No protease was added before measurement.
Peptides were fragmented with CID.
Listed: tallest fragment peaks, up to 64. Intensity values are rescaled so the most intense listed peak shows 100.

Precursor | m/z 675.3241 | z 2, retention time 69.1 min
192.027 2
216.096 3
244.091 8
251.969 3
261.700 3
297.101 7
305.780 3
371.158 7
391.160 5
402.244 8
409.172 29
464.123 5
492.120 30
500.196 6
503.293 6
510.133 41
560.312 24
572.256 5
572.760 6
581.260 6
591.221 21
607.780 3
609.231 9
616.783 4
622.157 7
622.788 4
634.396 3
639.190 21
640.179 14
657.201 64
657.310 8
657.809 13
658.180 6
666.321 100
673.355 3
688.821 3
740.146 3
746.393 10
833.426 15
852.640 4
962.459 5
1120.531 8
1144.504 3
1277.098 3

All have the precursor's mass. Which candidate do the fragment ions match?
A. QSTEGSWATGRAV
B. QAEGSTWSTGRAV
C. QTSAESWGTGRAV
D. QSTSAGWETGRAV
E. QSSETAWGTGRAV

Final answer: C, QTSAESWGTGRAV. Matching b and y ions: 5 for A, 4 for B, 9 for C, 5 for D and 7 for E.

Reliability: 99%
Annotated peaks: internal GTG at 216.10; b4-NH3 at 371.16; y4 at 402.24; b5-NH3 at 500.20; y5 at 503.29; y6 at 560.31; b11-H2O^2+ at 572.26; b11-NH3^2+ at 572.76; b11^2+ at 581.26; b12-H2O^2+ at 607.78; b12^2+ at 616.78; prec-H2O^2+ at 666.32; y7 at 746.39; y8 at 833.43; y9 at 962.46; y11 at 1120.53; b11-NH3 at 1144.50